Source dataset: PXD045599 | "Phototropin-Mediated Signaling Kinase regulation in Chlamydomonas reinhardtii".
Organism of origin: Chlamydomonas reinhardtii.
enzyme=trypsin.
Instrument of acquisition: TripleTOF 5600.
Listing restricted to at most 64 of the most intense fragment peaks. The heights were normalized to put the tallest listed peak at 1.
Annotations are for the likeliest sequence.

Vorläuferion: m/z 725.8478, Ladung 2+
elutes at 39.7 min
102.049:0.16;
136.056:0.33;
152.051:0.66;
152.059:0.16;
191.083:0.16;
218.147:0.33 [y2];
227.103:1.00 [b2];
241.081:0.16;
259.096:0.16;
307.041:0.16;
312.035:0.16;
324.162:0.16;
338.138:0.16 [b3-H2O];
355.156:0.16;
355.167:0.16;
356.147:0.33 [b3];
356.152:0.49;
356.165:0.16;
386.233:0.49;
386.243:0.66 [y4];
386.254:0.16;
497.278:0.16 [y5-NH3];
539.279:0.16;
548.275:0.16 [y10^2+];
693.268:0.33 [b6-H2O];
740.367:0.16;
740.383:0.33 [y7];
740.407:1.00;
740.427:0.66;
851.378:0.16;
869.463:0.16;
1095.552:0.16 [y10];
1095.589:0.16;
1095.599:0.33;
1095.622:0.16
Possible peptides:
#1 EPEPEEPEQPAAK [0.90]
Modified residues: none; Formula: C62H95N15O25; Mass error: +12.9 ppm; Intensity explained: 34%; Bond coverage: 5 of 12; Order taken from the database: E1-P2, P4-E6, P7-Q9, P10-A11, A12-K13